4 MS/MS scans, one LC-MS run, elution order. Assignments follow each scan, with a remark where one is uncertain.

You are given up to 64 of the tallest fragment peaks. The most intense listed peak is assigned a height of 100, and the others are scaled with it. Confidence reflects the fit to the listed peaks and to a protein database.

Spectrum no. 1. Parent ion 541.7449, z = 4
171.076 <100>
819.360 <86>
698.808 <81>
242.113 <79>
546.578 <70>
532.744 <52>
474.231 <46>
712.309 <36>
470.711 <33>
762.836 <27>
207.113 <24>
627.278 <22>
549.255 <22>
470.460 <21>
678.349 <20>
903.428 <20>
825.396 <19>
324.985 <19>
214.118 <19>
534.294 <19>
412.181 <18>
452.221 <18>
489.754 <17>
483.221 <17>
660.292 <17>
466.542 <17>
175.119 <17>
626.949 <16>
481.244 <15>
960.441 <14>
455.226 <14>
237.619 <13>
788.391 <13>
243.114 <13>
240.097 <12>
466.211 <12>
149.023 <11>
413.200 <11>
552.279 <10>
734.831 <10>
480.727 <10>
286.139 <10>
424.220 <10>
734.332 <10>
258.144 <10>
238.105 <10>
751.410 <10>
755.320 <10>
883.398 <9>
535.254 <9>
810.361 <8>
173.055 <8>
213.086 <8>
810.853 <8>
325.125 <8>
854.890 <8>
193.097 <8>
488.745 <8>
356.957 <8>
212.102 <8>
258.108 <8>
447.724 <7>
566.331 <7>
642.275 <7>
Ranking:
#1 DGLP(ox)GAP(ox)GAP(ox)GEHGDKGEP(ox)GER, 75%
Ion assignments: 171.076 (P(ox)G internal) | 819.360 (y16++) | 698.808 (y13++) | 242.113 (P(ox)GA internal) | 546.578 (y16+++) | 474.231 (y4) | 470.711 (y19++++ isotope) | 762.836 (y15++) | 627.278 (y19+++ isotope) | 549.255 (y10++) | 470.460 (y19++++) | 903.428 (y8) | 412.181 (P(ox)GAP(ox)G internal) | 452.221 (y8++) | 483.221 (P(ox)GAP(ox)GA internal) | 660.292 (y6) | 466.542 (y13+++ isotope) | 175.119 (y1) | 626.949 (y19+++) | 960.441 (y9) | 237.619 (y4++) | 788.391 (y7) | 466.211 (y13+++) | 734.831 (y14++ isotope) | 480.727 (y9++) | 286.139 (b3) | 734.332 (y14++) | 258.144 (a3) | 883.398 (y18++) | 810.361 (y16-H2O++) | 173.055 (b2) | 810.853 (y16-NH3++) | 854.890 (y17++) | 642.275 (y12++)

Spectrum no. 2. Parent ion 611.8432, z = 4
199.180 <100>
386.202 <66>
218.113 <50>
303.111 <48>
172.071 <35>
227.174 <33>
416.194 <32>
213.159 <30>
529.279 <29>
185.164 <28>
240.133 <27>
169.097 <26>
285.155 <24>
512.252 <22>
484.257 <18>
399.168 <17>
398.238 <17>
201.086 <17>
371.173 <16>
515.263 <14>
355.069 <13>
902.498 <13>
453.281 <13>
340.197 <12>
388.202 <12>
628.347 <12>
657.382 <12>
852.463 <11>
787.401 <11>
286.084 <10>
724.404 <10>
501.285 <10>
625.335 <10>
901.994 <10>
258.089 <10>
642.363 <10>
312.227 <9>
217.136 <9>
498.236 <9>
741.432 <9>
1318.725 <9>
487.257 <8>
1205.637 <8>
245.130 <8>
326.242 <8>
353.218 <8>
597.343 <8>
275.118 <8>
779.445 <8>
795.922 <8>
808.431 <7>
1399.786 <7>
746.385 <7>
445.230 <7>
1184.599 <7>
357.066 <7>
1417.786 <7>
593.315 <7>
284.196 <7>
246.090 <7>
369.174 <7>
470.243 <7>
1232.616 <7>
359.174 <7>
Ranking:
#1 LLGNMIVIVLGHHLGKDFTPAAQ, 99%
Precursor mass error: +1.1 ppm; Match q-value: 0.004
Ion assignments: 199.180 (a2) | 386.202 (y4) | 218.113 (y2) | 303.111 (GNM internal) | 172.071 (GN internal) | 227.174 (b2) | 416.194 (LGNM internal) | 213.159 (IV internal) | 529.279 (b5) | 185.164 (IV-CO internal) | 240.133 (PAA internal) | 169.097 (PA internal) | 285.155 (LGN internal) | 512.252 (b5-NH3) | 398.238 (b4) | 201.086 (y2-NH3) | 902.498 (y17++ isotope) | 852.463 (y16++) | 787.401 (y15-NH3++) | 724.404 (b7-NH3) | 501.285 (a5) | 625.335 (b6-NH3) | 901.994 (y17++) | 642.363 (b6) | 312.227 (VIV internal) | 217.136 (MI-CO internal) | 741.432 (b7) | 245.130 (MI internal) | 326.242 (IVI internal) | 795.922 (y15++) | 746.385 (y14++) | 445.230 (LGHH internal) | 1184.599 (y11) | 284.196 (b3) | 246.090 (NM internal) | 369.174 (y4-NH3) | 359.174 (NMI internal)

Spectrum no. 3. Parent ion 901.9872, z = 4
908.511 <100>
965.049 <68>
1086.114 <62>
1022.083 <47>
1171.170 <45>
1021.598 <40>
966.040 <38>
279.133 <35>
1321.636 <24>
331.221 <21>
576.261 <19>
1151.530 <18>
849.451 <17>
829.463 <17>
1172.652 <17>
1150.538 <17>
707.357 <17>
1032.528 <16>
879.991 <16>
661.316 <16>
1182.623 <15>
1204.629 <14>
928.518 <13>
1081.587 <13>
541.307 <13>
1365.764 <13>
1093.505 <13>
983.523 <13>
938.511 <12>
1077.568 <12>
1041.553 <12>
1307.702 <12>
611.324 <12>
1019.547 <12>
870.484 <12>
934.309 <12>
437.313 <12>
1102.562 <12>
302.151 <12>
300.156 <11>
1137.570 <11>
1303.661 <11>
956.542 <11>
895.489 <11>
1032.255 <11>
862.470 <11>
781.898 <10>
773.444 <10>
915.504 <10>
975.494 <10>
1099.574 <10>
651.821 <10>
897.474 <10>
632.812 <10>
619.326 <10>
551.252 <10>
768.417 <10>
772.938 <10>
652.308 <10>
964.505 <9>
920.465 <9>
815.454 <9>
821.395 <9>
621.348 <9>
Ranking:
#1 NDLAHGVNSGQGLGIEIIGTLQLVLC(cam)VLATTDRR selected as M+1, 85%
Ion assignments: 908.511 (y16++) | 965.049 (y17++) | 1086.114 (y19++) | 1171.170 (y21++) | 1021.598 (y18++) | 331.221 (y2) | 829.463 (y14++) | 1150.538 (b12) | 707.357 (b7) | 879.991 (y15++) | 1204.629 (y10) | 928.518 (y26+++) | 1093.505 (b11) | 300.156 (DLA internal) | 956.542 (y17-NH3++) | 773.444 (y13++ isotope) | 651.821 (b14-H2O++) | 897.474 (p-NH3++++) | 551.252 (b5) | 772.938 (y13++) | 652.308 (b14-NH3++) | 821.395 (b8)

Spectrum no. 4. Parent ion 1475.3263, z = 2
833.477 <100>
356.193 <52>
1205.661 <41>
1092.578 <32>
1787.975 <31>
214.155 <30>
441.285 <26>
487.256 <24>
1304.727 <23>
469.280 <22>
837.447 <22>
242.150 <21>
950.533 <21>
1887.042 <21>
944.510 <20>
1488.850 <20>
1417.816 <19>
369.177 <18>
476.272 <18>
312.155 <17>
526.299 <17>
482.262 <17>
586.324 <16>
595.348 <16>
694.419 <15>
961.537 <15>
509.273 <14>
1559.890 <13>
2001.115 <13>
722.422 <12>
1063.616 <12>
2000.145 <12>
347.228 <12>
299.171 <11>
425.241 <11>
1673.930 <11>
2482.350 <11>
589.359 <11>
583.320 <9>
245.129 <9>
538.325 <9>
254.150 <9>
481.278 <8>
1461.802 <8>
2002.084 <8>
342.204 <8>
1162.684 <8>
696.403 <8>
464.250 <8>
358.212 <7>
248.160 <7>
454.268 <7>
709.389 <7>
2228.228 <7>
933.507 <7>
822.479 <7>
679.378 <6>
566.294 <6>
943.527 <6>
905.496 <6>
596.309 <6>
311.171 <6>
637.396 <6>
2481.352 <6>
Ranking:
#1 (cam)-ALGGIGPVDLLVNNAALVIMQPFLEVTK, 75%
Ion assignments: 833.477 (y7) | 356.193 (b4) | 1205.661 (y10) | 1092.578 (y9) | 1787.975 (y16) | 214.155 (a2) | 441.285 (a5) | 487.256 (PFLE internal) | 1304.727 (y11) | 469.280 (b5) | 837.447 (b9) | 242.150 (b2) | 950.533 (b10) | 1887.042 (y17) | 944.510 (y8-NH3) | 1488.850 (y13) | 1417.816 (y12) | 369.177 (GPVD internal) | 476.272 (y4) | 312.155 (PVD internal) | 526.299 (b6) | 586.324 (PFLEV internal) | 961.537 (y8) | 1559.890 (y14) | 722.422 (b8) | 1063.616 (b11) | 347.228 (y3) | 299.171 (b3) | 425.241 (PVDL internal) | 1673.930 (y15) | 589.359 (y5) | 245.129 (PF internal) | 538.325 (PVDLL internal) | 254.150 (GPV internal) | 1461.802 (b15) | 342.204 (DLL internal) | 1162.684 (b12) | 358.212 (PFL internal) | 248.160 (y2) | 2228.228 (y20) | 943.527 (y8-H2O) | 637.396 (PVDLLV internal)

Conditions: Sample details: material: lung. Digestion protease: trypsin. The peptide ions were fragmented by HCD.